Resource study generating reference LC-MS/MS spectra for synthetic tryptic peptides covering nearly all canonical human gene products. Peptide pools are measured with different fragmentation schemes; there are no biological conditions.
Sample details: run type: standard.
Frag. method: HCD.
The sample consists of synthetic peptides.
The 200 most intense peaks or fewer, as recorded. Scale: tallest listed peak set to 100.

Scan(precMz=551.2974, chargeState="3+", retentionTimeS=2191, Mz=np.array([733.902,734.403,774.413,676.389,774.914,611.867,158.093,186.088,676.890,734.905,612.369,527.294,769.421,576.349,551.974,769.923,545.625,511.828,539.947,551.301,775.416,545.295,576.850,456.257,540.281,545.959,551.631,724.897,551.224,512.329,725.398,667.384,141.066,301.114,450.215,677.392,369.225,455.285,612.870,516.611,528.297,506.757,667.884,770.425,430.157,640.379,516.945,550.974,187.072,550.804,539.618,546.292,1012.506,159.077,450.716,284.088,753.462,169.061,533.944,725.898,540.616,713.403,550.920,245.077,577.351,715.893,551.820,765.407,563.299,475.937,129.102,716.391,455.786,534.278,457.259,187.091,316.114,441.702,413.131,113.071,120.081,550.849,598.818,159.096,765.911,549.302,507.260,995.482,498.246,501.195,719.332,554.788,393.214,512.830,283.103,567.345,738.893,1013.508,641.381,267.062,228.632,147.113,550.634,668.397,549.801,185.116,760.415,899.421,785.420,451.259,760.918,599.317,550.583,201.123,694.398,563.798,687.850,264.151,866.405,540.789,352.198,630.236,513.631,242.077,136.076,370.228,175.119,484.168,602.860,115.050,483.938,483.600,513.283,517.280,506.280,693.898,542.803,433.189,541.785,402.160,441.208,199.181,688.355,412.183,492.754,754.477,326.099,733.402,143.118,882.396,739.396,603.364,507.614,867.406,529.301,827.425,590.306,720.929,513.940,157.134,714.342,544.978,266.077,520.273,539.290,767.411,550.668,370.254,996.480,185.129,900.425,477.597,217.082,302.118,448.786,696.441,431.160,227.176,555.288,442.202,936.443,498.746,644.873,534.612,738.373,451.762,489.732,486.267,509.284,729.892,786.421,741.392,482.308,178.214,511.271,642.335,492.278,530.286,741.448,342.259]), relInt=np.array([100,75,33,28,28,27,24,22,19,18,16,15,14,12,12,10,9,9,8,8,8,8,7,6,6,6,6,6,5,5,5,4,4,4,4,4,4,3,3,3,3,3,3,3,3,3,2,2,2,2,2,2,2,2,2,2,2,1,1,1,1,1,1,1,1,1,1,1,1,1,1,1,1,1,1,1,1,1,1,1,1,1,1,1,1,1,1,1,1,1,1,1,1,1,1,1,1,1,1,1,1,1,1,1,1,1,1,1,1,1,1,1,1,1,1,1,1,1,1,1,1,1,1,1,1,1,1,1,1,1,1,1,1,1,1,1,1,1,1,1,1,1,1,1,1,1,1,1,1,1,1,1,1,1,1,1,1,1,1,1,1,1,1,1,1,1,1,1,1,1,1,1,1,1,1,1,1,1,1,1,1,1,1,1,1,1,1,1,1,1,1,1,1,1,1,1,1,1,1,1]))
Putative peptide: NADEAELRLLASPPR, probability 0.99
Chemical formula: C70H118N22O24
Calculated mass: 1650.8689 Da
Precursor error: +0.9 ppm
Matched intensity: 78%
Neutral mass: 1650.870 Da
Labelled peaks: 733.90: y13(2+); 734.40: y13(2+) isotope; 676.39: y12(2+); 611.87: y11(2+); 158.09: a2; 186.09: b2; 676.89: y12(2+) isotope; 734.91: y13(2+) 2nd isotope; 612.37: y11(2+) isotope; 527.29: y5; 769.42: y14(2+); 576.35: y10(2+); 769.92: y14(2+) isotope; 545.63: precursor-NH3(3+); 511.83: y9(2+); 551.30: precursor(3+); 545.30: precursor-H2O(3+); 576.85: y10(2+) isotope; 456.26: y4; 545.96: precursor-NH3(3+) isotope; 551.63: precursor(3+) isotope; 724.90: y13-H2O(2+); 512.33: y9(2+) isotope; 725.40: y13-H2O(2+) isotope; 667.38: y12-H2O(2+); 141.07: internal-AS-H2O; 301.11: b3; 450.22: b8(2+); 677.39: y12(2+) 2nd isotope; 369.23: y3; 455.29: y8(2+); 612.87: y11(2+) 2nd isotope; 528.30: y5 isotope; 506.76: b9(2+); 667.88: y12-H2O(2+) isotope; 770.43: y14(2+) 2nd isotope; 430.16: b4; 640.38: y6; 187.07: internal-AD; 546.29: precursor-NH3(3+) 2nd isotope; 1012.51: b9; 159.08: internal-AS; 450.72: b8(2+) isotope; 284.09: b3-NH3; 753.46: y7; 169.06: b2-NH3; 725.90: y13-H2O(2+) 2nd isotope; 245.08: internal-DE; 577.35: y10(2+) 2nd isotope; 563.30: b10(2+); 455.79: y8(2+) isotope; 457.26: y4 isotope; 187.09: b2 isotope; 316.11: internal-ADE; 441.70: b8-NH3(2+); 413.13: b4-NH3; 598.82: b11(2+); 159.10: a2 isotope; 507.26: b9(2+) isotope; 995.48: b9-NH3; 498.25: b9-NH3(2+); 501.20: b5; 554.79: b10-NH3(2+); 512.83: y9(2+) 2nd isotope; 283.10: b3-H2O; 567.35: y10-H2O(2+); 1013.51: b9 isotope; 641.38: y6 isotope; 228.63: y4(2+); 185.12: y3(2+); 760.42: y14-H2O(2+); 899.42: b8; 451.26: y12(3+); 760.92: y14-H2O(2+) isotope; 599.32: b11(2+) isotope; 563.80: b10(2+) isotope; 264.15: y5(2+); 352.20: y3-NH3; 630.24: b6; 370.23: y3 isotope; 175.12: y1; 484.17: b5-NH3; 602.86: y11-H2O(2+); 513.28: y14(3+); 402.16: a4; 441.21: b8-H2O(2+); 199.18: internal-LL-CO; 882.40: b8-NH3; 603.36: y11-H2O(2+) isotope; 529.30: y5 2nd isotope; 590.31: b11-NH3(2+); 157.13: internal-LA-CO; 996.48: b9-NH3 isotope; 185.13: internal-LA; 900.43: b8 isotope; 217.08: internal-DE-CO; 302.12: b3 isotope; 431.16: b4 isotope; 227.18: internal-LL; 555.29: b10-NH3(2+) isotope; 442.20: b8-NH3(2+) isotope; 498.75: b9-NH3(2+) isotope; 509.28: y5-H2O; 642.34: b12(2+)